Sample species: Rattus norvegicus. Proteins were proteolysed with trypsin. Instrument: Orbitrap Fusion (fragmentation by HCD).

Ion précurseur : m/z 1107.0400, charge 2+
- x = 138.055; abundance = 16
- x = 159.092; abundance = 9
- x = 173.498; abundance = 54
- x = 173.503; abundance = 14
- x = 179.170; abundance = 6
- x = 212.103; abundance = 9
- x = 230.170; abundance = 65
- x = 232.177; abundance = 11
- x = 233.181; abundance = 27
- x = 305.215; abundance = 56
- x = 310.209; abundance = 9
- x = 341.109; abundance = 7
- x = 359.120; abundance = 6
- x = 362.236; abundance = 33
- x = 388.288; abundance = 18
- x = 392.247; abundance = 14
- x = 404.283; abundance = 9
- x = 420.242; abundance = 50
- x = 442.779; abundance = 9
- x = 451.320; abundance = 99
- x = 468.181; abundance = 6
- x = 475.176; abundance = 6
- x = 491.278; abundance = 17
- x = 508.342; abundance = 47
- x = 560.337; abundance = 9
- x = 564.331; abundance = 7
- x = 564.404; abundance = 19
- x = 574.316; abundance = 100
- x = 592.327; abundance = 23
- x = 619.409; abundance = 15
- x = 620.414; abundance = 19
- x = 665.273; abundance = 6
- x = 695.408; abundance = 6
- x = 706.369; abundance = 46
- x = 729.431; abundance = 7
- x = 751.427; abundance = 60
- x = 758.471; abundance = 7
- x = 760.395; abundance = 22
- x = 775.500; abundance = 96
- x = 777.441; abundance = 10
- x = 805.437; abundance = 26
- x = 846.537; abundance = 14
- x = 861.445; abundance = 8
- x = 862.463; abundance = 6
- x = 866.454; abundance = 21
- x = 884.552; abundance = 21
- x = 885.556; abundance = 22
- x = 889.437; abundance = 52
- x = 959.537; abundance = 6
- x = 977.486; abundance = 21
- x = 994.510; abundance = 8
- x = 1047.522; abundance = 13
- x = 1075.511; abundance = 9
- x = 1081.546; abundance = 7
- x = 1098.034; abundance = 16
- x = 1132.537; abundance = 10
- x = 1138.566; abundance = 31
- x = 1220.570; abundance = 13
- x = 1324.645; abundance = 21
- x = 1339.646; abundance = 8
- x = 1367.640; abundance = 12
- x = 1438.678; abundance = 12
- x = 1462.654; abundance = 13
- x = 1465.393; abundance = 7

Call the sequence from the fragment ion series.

Since the precursor at m/z 1107.0400 has charge 2+, its neutral mass is 2212.065 Da.

The y-ion series, read from the C-terminus, with a start of 19.018 (water plus a proton):
y1 451.320: +432.302 = K(+304.21)
y2 508.342: +57.022 = G
y? 751.427: +243.085 = tentatively D + Q, or E + N, or G + W, order unknown
y? 866.454: +115.027 = D
y? 994.510: +128.056 = Q
y? 1081.546: +87.036 = S
y? 1138.566: +57.020 = G
y? 1324.645: +186.079 = W
The whole peptide (MH+) lies 888.43 above the last y ion, matching unidentified residues

b ions in order from the N-terminus, measured from a proton (1.007):
b1 362.236: +361.229 = G with the terminal +304.21
b3 574.316: +212.080 = tentatively D + P, order unknown
b4 760.395: +186.079 = W
b5 889.437: +129.042 = E
b6 1075.511: +186.074 = W
b7 1132.537: +57.026 = G
b? 1462.654: +330.117 = unidentified residues

What the steps support is (tmtpro)-G(212.080 Da)WEWGSQD(243.085 Da)GK(tmtpro); they leave the rest open.

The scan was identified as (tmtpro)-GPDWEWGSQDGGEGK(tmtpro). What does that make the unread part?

- PD: calculated 212.080, observed 212.080
- GGE: calculated 243.086, observed 243.085
Its calculated mass is 2212.068 Da, and the precursor gives 2212.065.

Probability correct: 99%
Peak annotations:
ion	m/z
immonium W	159.092
tag ion	305.215
DGGE internal	359.120
b(1)	362.236
y(1)	451.320
y(2)	508.342
b(3)	574.316
y(5)	751.427
b(4)	760.395
a(5)	861.445
y(6)	866.454
b(5)	889.437
y(7)-NH3	977.486
y(7)	994.510
a(6)	1047.522
b(6)	1075.511
y(8)	1081.546
precursor-H2O²⁺	1098.034
b(7)	1132.537
y(9)	1138.566
y(10)	1324.645
b(10)	1462.654